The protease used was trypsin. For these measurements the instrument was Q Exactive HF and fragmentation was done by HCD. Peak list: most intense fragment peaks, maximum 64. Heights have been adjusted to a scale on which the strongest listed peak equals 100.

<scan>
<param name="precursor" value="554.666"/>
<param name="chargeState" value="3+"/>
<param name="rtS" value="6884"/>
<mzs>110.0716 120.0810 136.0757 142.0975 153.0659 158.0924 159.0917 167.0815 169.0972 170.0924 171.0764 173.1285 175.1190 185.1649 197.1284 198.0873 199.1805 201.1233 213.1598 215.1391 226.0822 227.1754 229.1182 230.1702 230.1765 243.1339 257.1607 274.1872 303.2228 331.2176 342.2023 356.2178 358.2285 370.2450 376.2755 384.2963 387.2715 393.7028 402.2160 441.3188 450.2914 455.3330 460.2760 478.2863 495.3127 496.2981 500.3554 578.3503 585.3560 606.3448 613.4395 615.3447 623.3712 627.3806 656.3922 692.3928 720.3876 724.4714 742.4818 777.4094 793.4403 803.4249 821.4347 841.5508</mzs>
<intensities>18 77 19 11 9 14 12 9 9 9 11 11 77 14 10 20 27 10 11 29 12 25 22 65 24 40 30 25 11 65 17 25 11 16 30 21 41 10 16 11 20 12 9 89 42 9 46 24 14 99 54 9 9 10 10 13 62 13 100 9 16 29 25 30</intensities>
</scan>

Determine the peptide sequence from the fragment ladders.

The neutral mass is 1660.976 Da for the 3+ precursor at m/z 554.666.

Reading from the C-terminal end, the y series starts at water plus a proton (19.018):
y1 175.1190: +156.1012 = R
y2 274.1872: +99.0682 = V
y3 387.2715: +113.0843 = L/I
y4 500.3554: +113.0839 = L/I
y5 613.4395: +113.0841 = L/I
y6 742.4818: +129.0423 = E
y7 841.5508: +99.0690 = V
From the end of the y ladder to the whole peptide (MH+): 820.43 = an open gap

In the b series, reading runs from the N-terminus and begins at a proton (1.007):
b1 331.2176: +330.2103 = T with the terminal +229.16
b2 478.2863: +147.0687 = F
b3 606.3448: +128.0585 = Q
b4 720.3876: +114.0428 = N
b5 821.4347: +101.0471 = T

The peptide assignment is [TMT6plex]-TFQNTVELIIVR, for which the calculated mass is 1660.971 Da. Caveat: nothing in these steps tells L from I.

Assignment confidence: firm
Labelled peaks: imm. F = 120.08, y1-17 = 158.09, int(TV-28) = 173.13, y1 = 175.12, int(IV-28) = 185.16, int(LI-28) = 199.18, int(TV) = 201.12, int(IV) = 213.16, int(EL-28) = 215.14, int(LI) = 227.18, int(VE) = 229.12, whole tag = 230.17, int(EL) = 243.13, y2-17 = 257.16, y2 = 274.19, a1 = 303.22, b1 = 331.22, int(VEL) = 342.20, int(ELI) = 356.22, y3-17 = 370.25, y3 = 387.27, a2 = 450.29, b2-18 = 460.28, b2 = 478.29, y4 = 500.36, a3 = 578.35, b3 = 606.34, y5 = 613.44, a4 = 692.39, b4 = 720.39, y6-18 = 724.47, y6 = 742.48, a5 = 793.44, b5-18 = 803.42, b5 = 821.43, y7 = 841.55